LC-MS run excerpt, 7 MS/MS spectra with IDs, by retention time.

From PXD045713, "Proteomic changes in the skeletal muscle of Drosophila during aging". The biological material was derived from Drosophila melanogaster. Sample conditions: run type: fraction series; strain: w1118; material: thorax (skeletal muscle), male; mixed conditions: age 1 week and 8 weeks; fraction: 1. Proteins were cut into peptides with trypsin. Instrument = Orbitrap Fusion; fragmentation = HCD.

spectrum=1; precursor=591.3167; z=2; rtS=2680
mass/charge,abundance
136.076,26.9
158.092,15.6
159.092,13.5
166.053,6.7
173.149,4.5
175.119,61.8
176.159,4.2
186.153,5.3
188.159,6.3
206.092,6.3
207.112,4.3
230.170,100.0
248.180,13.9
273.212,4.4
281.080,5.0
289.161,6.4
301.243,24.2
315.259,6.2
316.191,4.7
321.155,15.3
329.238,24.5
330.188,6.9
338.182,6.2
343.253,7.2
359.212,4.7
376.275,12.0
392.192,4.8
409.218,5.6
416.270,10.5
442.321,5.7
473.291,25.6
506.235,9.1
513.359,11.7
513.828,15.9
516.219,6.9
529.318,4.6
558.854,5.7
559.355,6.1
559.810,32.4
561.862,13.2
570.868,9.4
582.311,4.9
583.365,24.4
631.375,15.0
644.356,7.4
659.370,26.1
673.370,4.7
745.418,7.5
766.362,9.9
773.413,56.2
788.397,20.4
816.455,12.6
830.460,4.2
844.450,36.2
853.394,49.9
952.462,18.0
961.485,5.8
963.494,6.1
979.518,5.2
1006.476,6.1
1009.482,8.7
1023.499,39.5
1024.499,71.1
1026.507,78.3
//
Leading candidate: [TMT6plex]-VSGWNAYR (confidence 99%)
Identified fragments: immonium Y = 136.076 | y(1)-17 = 158.092 | immonium W = 159.092 | y(1) = 175.119 | tag ion = 230.170 | a(1) = 301.243 | y(2)-17 = 321.155 | b(1) = 329.238 | y(2) = 338.182 | y(3)-17 = 392.192 | y(3) = 409.218 | b(2) = 416.270 | b(3) = 473.291 | y(4)-17 = 506.235 | precursor-18^2 = 582.311 | a(4) = 631.375 | b(4) = 659.370 | a(5) = 745.418 | y(6) = 766.362 | b(5) = 773.413 | a(6) = 816.455 | b(6) = 844.450 | y(7) = 853.394

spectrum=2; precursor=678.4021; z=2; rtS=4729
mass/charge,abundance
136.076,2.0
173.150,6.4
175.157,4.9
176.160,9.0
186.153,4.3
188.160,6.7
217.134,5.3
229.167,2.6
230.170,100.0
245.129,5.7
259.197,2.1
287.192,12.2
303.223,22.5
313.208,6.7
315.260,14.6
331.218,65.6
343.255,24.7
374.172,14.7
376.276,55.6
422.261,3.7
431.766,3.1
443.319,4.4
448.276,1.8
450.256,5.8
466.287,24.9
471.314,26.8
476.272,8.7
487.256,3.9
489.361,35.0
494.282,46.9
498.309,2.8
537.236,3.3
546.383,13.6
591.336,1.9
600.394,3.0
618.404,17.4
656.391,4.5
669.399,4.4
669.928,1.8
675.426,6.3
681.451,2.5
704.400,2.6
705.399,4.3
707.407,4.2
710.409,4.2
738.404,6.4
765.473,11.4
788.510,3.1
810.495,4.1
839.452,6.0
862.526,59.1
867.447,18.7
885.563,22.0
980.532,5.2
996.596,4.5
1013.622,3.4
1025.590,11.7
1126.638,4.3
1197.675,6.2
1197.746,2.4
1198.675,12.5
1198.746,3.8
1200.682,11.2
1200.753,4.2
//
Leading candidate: [TMT6plex]-TYPFEIK[TMT6plex] (confidence 99%)
Identified fragments: immonium Y = 136.076 | int. PF-28 = 217.134 | tag ion = 230.170 | int. PF = 245.129 | a(1) = 303.223 | b(1) = 331.218 | int. PFE = 374.172 | y(1) = 376.276 | y(5)^2 = 431.766 | a(2) = 466.287 | b(2)-18 = 476.272 | int. PFEI = 487.256 | y(2) = 489.361 | b(2) = 494.282 | int. YPFE = 537.236 | b(3) = 591.336 | y(3)-18 = 600.394 | y(3) = 618.404 | precursor-18^2 = 669.399 | a(4) = 710.409 | b(4) = 738.404 | y(4) = 765.473 | a(5) = 839.452 | y(5) = 862.526 | b(5) = 867.447 | b(6) = 980.532 | y(6) = 1025.590

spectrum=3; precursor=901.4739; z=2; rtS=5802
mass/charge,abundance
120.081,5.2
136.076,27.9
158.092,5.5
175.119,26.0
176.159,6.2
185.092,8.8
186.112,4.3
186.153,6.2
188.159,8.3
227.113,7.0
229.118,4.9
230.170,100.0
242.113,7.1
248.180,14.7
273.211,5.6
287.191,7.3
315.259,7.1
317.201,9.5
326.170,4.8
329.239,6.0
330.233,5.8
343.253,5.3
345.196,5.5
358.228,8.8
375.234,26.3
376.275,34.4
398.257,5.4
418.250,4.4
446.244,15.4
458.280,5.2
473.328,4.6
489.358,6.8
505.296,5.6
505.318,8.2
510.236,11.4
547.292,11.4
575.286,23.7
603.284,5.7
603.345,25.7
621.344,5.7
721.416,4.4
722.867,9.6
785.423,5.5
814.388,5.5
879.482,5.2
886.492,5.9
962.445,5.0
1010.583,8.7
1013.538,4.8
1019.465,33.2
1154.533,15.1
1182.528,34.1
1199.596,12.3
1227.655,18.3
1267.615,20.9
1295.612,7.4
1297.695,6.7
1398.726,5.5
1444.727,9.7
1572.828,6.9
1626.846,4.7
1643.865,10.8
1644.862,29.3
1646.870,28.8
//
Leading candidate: [TMT6plex]-SEEPLDLADLDLSR (confidence 99%)
Identified fragments: y(1)-17 = 158.092 | y(1) = 175.119 | tag ion = 230.170 | b(1) = 317.201 | int. PLD = 326.170 | y(3) = 375.234 | a(2) = 418.250 | b(2) = 446.244 | a(3) = 547.292 | b(3) = 575.286 | y(5) = 603.345 | b(5) = 785.423 | b(7) = 1013.538 | b(9) = 1199.596 | y(11) = 1227.655

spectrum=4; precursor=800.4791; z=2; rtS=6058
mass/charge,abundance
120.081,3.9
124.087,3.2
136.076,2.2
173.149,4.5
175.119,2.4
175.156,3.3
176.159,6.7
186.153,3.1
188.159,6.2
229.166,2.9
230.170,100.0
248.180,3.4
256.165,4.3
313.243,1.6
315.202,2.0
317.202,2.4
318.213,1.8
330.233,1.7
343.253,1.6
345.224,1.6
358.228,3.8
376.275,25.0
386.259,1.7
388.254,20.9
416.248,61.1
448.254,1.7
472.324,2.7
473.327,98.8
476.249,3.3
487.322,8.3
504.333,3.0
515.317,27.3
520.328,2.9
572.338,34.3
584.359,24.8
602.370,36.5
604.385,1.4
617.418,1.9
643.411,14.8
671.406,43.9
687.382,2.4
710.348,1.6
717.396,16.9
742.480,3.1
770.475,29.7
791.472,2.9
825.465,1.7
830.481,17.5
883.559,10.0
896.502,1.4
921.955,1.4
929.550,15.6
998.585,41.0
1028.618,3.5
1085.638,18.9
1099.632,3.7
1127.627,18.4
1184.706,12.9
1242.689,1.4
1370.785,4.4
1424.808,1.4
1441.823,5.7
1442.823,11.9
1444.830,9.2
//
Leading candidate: [TMT6plex]-WVGVVLDEPK[TMT6plex] (confidence 99%)
Identified fragments: tag ion = 230.170 | int. VGV = 256.165 | y(1) = 376.275 | a(1) = 388.254 | b(1) = 416.248 | y(2) = 473.327 | a(2) = 487.322 | b(2) = 515.317 | b(3) = 572.338 | y(3)-18 = 584.359 | y(3) = 602.370 | a(4) = 643.411 | b(4) = 671.406 | y(4) = 717.396 | a(5) = 742.480 | b(5) = 770.475 | precursor-18^2 = 791.472 | y(5) = 830.481 | b(6) = 883.559 | y(6) = 929.550 | b(7) = 998.585 | y(7) = 1028.618 | y(8) = 1085.638 | a(8) = 1099.632 | b(8) = 1127.627 | y(9) = 1184.706

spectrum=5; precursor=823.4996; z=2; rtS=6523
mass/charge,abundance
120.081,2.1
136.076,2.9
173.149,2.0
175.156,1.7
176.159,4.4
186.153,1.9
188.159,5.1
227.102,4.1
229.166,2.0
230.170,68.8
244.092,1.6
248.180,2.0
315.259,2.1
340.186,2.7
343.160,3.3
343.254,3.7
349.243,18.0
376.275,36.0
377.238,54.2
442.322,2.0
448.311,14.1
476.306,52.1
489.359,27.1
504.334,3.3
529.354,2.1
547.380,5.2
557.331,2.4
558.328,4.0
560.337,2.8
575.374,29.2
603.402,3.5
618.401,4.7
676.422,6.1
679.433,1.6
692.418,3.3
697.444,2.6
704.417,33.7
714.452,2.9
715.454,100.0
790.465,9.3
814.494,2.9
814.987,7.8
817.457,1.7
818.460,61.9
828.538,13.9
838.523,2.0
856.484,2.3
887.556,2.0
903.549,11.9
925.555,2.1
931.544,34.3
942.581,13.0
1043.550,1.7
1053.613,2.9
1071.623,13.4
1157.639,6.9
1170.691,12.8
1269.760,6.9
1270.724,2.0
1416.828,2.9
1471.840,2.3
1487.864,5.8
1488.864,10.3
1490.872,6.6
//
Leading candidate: [TMT6plex]-FVVENLPELK[TMT6plex] (confidence 99%)
Identified fragments: immonium F = 120.081 | int. PE = 227.102 | tag ion = 230.170 | int. EN = 244.092 | int. LPE = 340.186 | int. VEN = 343.160 | a(1) = 349.243 | y(1) = 376.275 | b(1) = 377.238 | a(2) = 448.311 | b(2) = 476.306 | y(2) = 489.359 | a(3) = 547.380 | b(3) = 575.374 | y(3) = 618.401 | a(4) = 676.422 | y(4)-18 = 697.444 | b(4) = 704.417 | y(4) = 715.454 | a(5) = 790.465 | precursor-18^2 = 814.494 | precursor-17^2 = 814.987 | b(5) = 818.460 | y(5) = 828.538 | a(6) = 903.549 | y(6)-17 = 925.555 | b(6) = 931.544 | y(6) = 942.581 | y(7)-18 = 1053.613 | y(7) = 1071.623 | b(8) = 1157.639 | y(8) = 1170.691 | y(9) = 1269.760 | b(9) = 1270.724

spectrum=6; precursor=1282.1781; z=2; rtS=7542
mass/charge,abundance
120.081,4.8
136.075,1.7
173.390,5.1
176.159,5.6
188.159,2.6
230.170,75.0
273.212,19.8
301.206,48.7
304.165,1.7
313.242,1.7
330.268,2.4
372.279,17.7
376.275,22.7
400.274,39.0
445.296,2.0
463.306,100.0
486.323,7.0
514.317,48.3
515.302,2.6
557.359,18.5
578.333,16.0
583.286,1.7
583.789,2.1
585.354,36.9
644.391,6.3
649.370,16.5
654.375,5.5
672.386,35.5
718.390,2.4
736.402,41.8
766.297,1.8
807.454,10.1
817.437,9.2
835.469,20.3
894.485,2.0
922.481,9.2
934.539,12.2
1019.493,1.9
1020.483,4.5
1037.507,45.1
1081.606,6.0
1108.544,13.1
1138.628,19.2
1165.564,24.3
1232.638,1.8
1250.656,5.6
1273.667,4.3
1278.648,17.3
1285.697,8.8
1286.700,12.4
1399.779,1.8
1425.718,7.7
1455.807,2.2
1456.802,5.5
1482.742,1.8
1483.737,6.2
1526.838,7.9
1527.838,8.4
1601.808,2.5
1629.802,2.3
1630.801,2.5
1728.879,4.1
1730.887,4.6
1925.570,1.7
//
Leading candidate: [TMT6plex]-AVNASYSDAGLFGFVVSADSK[TMT6plex] (confidence 99%)
Identified fragments: immonium F = 120.081 | immonium Y = 136.075 | tag ion = 230.170 | a(1) = 273.212 | b(1) = 301.206 | int. GFV = 304.165 | a(2) = 372.279 | y(1) = 376.275 | b(2) = 400.274 | y(2)-18 = 445.296 | y(2) = 463.306 | a(3) = 486.323 | b(3) = 514.317 | a(4) = 557.359 | y(3) = 578.333 | b(4) = 585.354 | a(5) = 644.391 | y(4) = 649.370 | b(5)-18 = 654.375 | b(5) = 672.386 | y(5)-18 = 718.390 | y(5) = 736.402 | b(6)-18 = 817.437 | y(6) = 835.469 | a(7) = 894.485 | b(7) = 922.481 | y(7) = 934.539 | b(8)-18 = 1019.493 | b(8)-17 = 1020.483 | b(8) = 1037.507 | y(8) = 1081.606 | b(9) = 1108.544 | y(9) = 1138.628 | b(10) = 1165.564 | a(11) = 1250.656 | precursor-17^2 = 1273.667 | b(11) = 1278.648 | y(10) = 1285.697 | y(10) M+1 = 1286.700 | b(12) = 1425.718 | y(12) = 1455.807 | b(13) = 1482.742 | y(13) = 1526.838 | y(13) M+1 = 1527.838 | a(14) = 1601.808 | b(14) = 1629.802 | b(14) M+1 = 1630.801 | b(15) = 1728.879

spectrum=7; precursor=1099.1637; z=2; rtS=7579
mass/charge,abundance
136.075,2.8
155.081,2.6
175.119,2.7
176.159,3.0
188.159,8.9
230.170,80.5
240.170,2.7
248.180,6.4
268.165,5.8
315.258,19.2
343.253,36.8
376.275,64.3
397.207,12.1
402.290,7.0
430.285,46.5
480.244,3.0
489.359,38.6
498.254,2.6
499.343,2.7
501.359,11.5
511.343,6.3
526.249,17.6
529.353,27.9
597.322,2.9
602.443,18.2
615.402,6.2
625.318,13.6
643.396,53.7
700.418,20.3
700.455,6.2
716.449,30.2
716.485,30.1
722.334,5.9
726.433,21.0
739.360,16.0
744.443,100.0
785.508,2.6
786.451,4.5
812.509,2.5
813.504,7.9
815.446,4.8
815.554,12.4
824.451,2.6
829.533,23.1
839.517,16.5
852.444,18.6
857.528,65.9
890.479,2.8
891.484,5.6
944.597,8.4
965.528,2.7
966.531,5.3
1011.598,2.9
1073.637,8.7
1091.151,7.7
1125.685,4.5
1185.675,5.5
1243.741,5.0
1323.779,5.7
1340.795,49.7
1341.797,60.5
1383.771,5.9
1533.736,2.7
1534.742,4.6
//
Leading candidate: [TMT6plex]-LSVNTIPGIEEVNIIK[TMT6plex] (confidence 99%)
Identified fragments: int. PG = 155.081 | tag ion = 230.170 | int. IPG = 268.165 | a(1) = 315.258 | b(1) = 343.253 | y(1) = 376.275 | int. PGIE = 397.207 | a(2) = 402.290 | b(2) = 430.285 | y(2) = 489.359 | a(3) = 501.359 | b(3)-18 = 511.343 | int. PGIEE = 526.249 | b(3) = 529.353 | y(3) = 602.443 | a(4) = 615.402 | int. PGIEEV = 625.318 | b(4) = 643.396 | a(5) = 716.449 | y(4) = 716.485 | b(5)-18 = 726.433 | b(5) = 744.443 | y(5) = 815.554 | a(6) = 829.533 | b(6)-18 = 839.517 | b(6) = 857.528 | y(6) = 944.597 | b(8) = 1011.598 | y(7) = 1073.637 | y(9) = 1243.741 | y(10)-17 = 1323.779 | y(10) = 1340.795 | y(10) M+1 = 1341.797